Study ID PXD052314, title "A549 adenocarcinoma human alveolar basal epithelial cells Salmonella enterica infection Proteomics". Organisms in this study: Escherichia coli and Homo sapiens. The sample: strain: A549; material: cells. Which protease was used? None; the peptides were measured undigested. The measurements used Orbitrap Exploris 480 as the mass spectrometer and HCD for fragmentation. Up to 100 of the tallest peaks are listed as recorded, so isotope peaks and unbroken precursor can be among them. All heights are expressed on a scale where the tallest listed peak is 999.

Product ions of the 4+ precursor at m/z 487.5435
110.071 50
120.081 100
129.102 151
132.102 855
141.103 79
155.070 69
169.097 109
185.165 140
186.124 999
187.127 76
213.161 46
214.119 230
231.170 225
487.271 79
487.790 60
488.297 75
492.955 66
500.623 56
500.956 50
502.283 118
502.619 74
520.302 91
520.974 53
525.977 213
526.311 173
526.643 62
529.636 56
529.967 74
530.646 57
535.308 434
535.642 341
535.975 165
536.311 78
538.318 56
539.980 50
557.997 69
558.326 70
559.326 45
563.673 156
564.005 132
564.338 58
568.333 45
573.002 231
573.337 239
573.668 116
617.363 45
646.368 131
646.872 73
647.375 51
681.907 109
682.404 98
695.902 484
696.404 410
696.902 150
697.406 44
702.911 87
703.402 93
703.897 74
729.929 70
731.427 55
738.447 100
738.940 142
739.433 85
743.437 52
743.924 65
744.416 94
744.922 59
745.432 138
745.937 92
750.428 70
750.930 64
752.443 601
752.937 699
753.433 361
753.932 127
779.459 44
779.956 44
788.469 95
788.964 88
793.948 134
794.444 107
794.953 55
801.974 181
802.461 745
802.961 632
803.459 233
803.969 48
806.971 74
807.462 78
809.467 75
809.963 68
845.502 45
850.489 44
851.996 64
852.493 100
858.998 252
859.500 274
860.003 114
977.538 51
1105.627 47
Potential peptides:
1. NVGKARGFFKKGDVVIVL (confidence 99%)
Modifications: none | Formula: C91H151N25O22 | Precursor mass error: -0.8 ppm | Cleavages seen: 8 of 17 | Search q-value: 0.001 | Taxon: Homo sapiens | Residues whose order the peaks leave open: N1-V2, G3-F9, G12-V14
Ion assignments: 132.102 -> y1+, 231.170 -> y2+, 214.119 -> b2+, 977.538 -> b9+, 1105.627 -> b10+, 617.363 -> b11++, 502.283 -> b14+++, 802.461 -> b15++, 535.308 -> b15+++, 858.998 -> b16++, 573.002 -> b16+++, 213.161 -> y2-H2O+, 743.924 -> b14-H2O++, 744.416 -> b14-NH3++, 793.948 -> b15-NH3++, 850.489 -> b16-NH3++, 186.124 -> a2+, 120.081 -> Imm-F, 187.127 -> a2+ isotope, 502.619 -> b14+++ isotope, 535.642 -> b15+++ isotope, 535.975 -> b15+++ 2nd isotope, 536.311 -> b15+++ 3rd isotope, 573.337 -> b16+++ isotope, 573.668 -> b16+++ 2nd isotope, 744.922 -> b14-NH3++ isotope, 794.444 -> b15-NH3++ isotope, 794.953 -> b15-NH3++ 2nd isotope, 802.961 -> b15++ isotope, 803.459 -> b15++ 2nd isotope, 859.500 -> b16++ isotope, 860.003 -> b16++ 2nd isotope